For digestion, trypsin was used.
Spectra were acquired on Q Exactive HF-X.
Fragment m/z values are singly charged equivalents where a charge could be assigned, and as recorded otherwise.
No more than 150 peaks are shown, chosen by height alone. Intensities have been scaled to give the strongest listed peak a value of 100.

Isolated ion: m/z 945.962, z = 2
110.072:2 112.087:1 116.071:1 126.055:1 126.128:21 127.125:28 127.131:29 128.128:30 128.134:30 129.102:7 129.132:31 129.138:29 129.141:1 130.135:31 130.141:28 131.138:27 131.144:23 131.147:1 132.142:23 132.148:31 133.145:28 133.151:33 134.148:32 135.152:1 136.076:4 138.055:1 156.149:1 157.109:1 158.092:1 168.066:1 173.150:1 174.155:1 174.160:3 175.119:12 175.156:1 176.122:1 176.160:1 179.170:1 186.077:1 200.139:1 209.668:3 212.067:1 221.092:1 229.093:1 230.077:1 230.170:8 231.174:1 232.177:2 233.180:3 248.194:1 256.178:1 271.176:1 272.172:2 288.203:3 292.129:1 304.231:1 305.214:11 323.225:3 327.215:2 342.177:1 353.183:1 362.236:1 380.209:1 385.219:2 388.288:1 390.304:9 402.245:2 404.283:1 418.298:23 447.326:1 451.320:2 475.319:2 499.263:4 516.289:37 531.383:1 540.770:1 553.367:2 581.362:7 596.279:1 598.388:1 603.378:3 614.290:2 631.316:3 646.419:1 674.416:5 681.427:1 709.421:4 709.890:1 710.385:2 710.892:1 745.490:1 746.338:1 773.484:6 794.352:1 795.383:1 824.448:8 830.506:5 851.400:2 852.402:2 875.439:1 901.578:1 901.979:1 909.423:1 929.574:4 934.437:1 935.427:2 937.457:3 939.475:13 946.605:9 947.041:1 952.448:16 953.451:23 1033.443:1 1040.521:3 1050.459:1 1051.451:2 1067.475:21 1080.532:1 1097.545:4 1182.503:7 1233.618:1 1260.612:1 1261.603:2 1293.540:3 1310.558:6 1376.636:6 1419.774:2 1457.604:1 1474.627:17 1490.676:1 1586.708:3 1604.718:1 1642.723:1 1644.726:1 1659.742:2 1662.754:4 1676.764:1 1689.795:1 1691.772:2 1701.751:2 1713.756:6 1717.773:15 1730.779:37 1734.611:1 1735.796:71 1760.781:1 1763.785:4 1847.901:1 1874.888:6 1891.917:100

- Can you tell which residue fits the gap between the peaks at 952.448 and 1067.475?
  They sit 115.027 apart, and that matches aspartate (D) (residue mass 115.027).

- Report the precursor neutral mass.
  Take the m/z, subtract 1.00728, multiply what remains by 2, and you get 1889.909 Da.

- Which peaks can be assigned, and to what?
  y1 +R (175.119); y2 +L (288.203); y3 +N (402.245); y4 +N (516.289); y5 +N(+0.98) (631.316); y7 +GY (851.400); y8 +T (952.448); y9 +D (1067.475); y10 +D (1182.503); y11 +Q (1310.558); b1 +(+304.21)-L (418.298); b2 +Y (581.362); b3 +Q (709.421); b4 +D (824.448); b5 +D (939.475); b6 +T (1040.521); b7 +G (1097.545); b8 +Y (1260.612); y1-18 (157.109); y1-17 (158.092); y2-17 (271.176); y3-17 (385.219); y4-17 (499.263); y5-17 (614.290); y8-18 (934.437); y8-17 (935.427); y11-17 (1293.540); b11-17 (1586.708); a1 (390.304); a2 (553.367); a3 (681.427); parent-17^2 (937.457); int. NNL (342.177); R-17 immonium (112.087); Y immonium (136.076); tag ion (305.214); tag reporter (126.128); tag reporter (127.125); tag reporter (127.131); tag reporter (128.128); tag reporter (128.134); tag reporter (129.132); tag reporter (129.138); tag reporter (129.141); tag reporter (130.135); tag reporter (130.141); tag reporter (131.138); tag reporter (131.144); tag reporter (131.147); tag reporter (132.142); tag reporter (132.148); tag reporter (133.145); tag reporter (133.151); tag reporter (134.148); tag reporter (135.152); y1 M+1 (176.122)

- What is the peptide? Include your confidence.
  - (+304.21)-LYQDDTGYN(+0.98)NNLR (firm)

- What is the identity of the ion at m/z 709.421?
  The peak at m/z 709.421 is assigned to b3, which represents the first 3 residues (LYQ), charge 1+.

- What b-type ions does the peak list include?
  b1, b2, b3, b4, b5, b6, b7 and b8.